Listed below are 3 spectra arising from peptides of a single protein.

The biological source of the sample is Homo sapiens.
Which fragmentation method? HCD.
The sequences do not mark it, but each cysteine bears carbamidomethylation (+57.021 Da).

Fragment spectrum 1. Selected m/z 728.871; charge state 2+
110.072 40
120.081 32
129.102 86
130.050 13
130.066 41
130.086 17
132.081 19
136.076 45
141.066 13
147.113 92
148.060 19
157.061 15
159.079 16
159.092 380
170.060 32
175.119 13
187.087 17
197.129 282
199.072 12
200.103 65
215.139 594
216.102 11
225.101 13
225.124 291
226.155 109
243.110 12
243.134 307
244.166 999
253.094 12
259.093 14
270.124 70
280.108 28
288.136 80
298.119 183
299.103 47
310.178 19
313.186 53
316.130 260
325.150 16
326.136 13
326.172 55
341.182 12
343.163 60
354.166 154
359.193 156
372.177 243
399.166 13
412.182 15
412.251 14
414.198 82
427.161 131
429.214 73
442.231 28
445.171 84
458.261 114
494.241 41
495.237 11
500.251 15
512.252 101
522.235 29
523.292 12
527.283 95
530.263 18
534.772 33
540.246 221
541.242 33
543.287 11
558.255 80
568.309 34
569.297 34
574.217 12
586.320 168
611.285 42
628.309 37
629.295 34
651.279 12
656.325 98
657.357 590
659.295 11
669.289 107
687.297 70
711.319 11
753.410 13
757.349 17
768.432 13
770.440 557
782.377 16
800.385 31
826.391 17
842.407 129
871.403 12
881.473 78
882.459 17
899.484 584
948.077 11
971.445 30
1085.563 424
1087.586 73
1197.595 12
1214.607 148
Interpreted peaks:
m/z 147.113: y1
m/z 244.166: y2
m/z 359.193: y3
m/z 458.261: y4
m/z 586.320: y5
m/z 657.357: y6
m/z 770.440: y7
m/z 899.484: y8
m/z 1085.563: y9
m/z 543.287: y9²⁺
m/z 1214.607: y10
m/z 243.134: b2
m/z 372.177: b3
m/z 558.255: b4
m/z 687.297: b5
m/z 800.385: b6
m/z 129.102: y1-H2O
m/z 130.086: y1-NH3
m/z 226.155: y2-H2O
m/z 341.182: y3-H2O
m/z 568.309: y5-H2O
m/z 569.297: y5-NH3
m/z 753.410: y7-NH3
m/z 881.473: y8-H2O
m/z 882.459: y8-NH3
m/z 534.772: y9-NH3²⁺
m/z 225.124: b2-H2O
m/z 354.166: b3-H2O
m/z 540.246: b4-H2O
m/z 669.289: b5-H2O
m/z 782.377: b6-H2O
m/z 215.139: a2
m/z 530.263: a4
m/z 200.103: int(AQ)
m/z 288.136: int(EW-CO)
m/z 298.119: int(EW-H2O)
m/z 313.186: int(IAQ)
m/z 316.130: int(EW)
m/z 343.163: int(QVD)
m/z 414.198: int(AQVD)
m/z 427.161: int(EWE-H2O)
m/z 429.214: int(LEW)
m/z 442.231: int(EIAQ)
m/z 445.171: int(EWE)
m/z 500.251: int(WEIA)
m/z 159.092: imm W
Shortlist:
1) ELEWEIAQVDPK (prob. 0.99)

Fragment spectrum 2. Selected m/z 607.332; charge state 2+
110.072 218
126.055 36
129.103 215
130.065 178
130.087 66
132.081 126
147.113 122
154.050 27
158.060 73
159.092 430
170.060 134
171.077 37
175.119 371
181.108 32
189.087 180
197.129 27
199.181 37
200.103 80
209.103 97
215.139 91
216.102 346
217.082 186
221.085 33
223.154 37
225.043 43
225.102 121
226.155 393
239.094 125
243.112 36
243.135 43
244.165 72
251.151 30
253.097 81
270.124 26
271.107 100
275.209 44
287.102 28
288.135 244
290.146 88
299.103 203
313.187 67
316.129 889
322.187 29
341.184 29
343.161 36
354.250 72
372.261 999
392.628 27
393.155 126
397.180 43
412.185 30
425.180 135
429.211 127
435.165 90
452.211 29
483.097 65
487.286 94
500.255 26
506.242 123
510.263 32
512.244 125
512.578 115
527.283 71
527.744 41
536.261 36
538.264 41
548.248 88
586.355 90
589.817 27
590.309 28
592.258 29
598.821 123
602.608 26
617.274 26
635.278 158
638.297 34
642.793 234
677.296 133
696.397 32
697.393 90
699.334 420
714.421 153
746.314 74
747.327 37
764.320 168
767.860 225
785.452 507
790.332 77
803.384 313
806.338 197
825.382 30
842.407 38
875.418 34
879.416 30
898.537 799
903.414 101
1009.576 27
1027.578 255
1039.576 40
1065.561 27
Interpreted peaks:
m/z 147.113: y1
m/z 275.209: y2
m/z 372.261: y3
m/z 487.286: y4
m/z 586.355: y5
m/z 714.421: y6
m/z 785.452: y7
m/z 898.537: y8
m/z 1027.578: y9
m/z 316.129: b2
m/z 429.211: b3
m/z 500.255: b4
m/z 842.407: b7
m/z 129.103: y1-H2O
m/z 130.087: y1-NH3
m/z 354.250: y3-H2O
m/z 696.397: y6-H2O
m/z 697.393: y6-NH3
m/z 1009.576: y9-H2O
m/z 825.382: b7-NH3
m/z 288.135: a2
m/z 598.821: precursor-NH3²⁺
m/z 313.187: int(IAQ)
m/z 341.184: int(DPK)
m/z 343.161: int(QVD)
m/z 159.092: imm W
Shortlist:
1) WEIAQVDPKK (prob. 0.99)

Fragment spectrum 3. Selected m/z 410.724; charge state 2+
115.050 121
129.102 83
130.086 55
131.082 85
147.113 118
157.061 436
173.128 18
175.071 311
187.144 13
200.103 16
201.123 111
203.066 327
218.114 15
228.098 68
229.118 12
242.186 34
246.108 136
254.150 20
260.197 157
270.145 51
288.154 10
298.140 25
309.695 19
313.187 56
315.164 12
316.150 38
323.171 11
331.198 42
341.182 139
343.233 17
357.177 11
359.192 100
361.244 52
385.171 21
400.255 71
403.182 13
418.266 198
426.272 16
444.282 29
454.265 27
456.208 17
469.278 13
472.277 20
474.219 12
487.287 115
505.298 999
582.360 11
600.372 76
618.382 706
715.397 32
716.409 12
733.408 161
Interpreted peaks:
m/z 147.113: y1
m/z 260.197: y2
m/z 361.244: y3
m/z 418.266: y4
m/z 505.298: y5
m/z 618.382: y6
m/z 309.695: y6²⁺
m/z 733.408: y7
m/z 203.066: b2
m/z 316.150: b3
m/z 403.182: b4
m/z 129.102: y1-H2O
m/z 130.086: y1-NH3
m/z 242.186: y2-H2O
m/z 343.233: y3-H2O
m/z 400.255: y4-H2O
m/z 201.123: y4-NH3²⁺
m/z 487.287: y5-H2O
m/z 600.372: y6-H2O
m/z 715.397: y7-H2O
m/z 298.140: b3-H2O
m/z 385.171: b4-H2O
m/z 175.071: a2
m/z 288.154: a3
m/z 228.098: int(SGT-H2O)
m/z 229.118: int(DI)
m/z 246.108: int(SGT)
m/z 359.192: int(ISGT)
Shortlist:
1) SDISGTLK (prob. 0.99)

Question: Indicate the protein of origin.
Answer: Protein canopy homolog 2 (CNPY2, Q9Y2B0).

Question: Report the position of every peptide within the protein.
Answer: ELEWEIAQVDPK (37-48), WEIAQVDPKK (40-49), SDISGTLK (127-134).

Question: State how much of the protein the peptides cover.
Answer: 21 of 182 residues covered (12%).